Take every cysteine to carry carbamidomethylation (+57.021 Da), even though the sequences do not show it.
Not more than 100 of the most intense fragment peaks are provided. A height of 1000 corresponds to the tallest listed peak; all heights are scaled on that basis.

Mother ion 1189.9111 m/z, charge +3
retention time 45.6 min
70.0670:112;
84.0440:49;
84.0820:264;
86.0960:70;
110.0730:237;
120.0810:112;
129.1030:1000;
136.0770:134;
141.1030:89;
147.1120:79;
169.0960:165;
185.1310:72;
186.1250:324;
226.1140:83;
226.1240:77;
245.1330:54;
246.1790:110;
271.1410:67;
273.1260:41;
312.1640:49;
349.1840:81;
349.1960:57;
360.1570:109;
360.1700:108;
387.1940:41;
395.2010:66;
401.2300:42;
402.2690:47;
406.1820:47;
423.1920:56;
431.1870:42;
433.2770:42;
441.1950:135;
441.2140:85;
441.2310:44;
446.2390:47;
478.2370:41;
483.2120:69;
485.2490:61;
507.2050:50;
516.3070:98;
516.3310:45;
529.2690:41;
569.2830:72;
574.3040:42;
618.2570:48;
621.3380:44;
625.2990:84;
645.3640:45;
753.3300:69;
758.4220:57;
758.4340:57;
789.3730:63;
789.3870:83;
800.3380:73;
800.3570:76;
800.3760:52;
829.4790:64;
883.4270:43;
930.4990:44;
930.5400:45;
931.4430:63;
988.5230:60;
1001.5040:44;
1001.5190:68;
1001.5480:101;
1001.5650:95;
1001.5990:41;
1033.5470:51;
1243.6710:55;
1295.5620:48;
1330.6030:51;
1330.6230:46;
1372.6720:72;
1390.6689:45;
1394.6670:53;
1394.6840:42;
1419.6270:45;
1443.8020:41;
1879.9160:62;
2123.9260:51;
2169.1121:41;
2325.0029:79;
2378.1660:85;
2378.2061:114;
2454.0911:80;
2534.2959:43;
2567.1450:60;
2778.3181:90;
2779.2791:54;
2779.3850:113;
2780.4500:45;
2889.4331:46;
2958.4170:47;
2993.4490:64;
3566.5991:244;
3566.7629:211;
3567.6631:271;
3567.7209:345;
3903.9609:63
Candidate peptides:
#1 YGKPAGSQPFDFVFHGGSGSTAEEIATALENGVVK, highly likely, 90%
PTMs: none
Formula: C160H239N41O52
Precursor error: -5.7 ppm
Share of listed intensity explained: 44%
Backbone bonds with an ion: 16 of 34
Order not fixed by the main ion series: Y1-K3, A5-G6, S7-Q8, P9-V13, F14-E23, G32-V33
Identified fragments:
147.1120  y1
246.1790  y2
402.2690  y4
516.3070  y5
645.3640  y6
758.4340  y7
829.4790  y8
930.5400  y9
1001.5650  y10
1243.6710  y12
2779.3850  y27
349.1840  b3
446.2390  b4
574.3040  b6
789.3870  b8
395.2010  b8^2
1394.6670  b13
2454.0911  b24
2567.1450  b25
129.1030  y1-H2O
2889.4331  y28-H2O
931.4430  b18-H2O^2
3567.7209  precursor
271.1410  internal-NGV
360.1570  internal-PFD
70.0670  Imm-P
84.0440  Imm-E-H2O
84.0820  Imm-K-NH3
86.0960  Imm-L/I
110.0730  Imm-H
120.0810  Imm-F
136.0770  Imm-Y

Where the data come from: The sample comes from Streptomyces globisporus. Sample conditions: material: mycelium; setting: rhizosphere isolate of wild medicinal plants; medium: ISP-4 broth; time: 3 days growth; extract: intracellular proteins, tryptic digest. Enzyme: trypsin. Data were collected on TripleTOF 5600.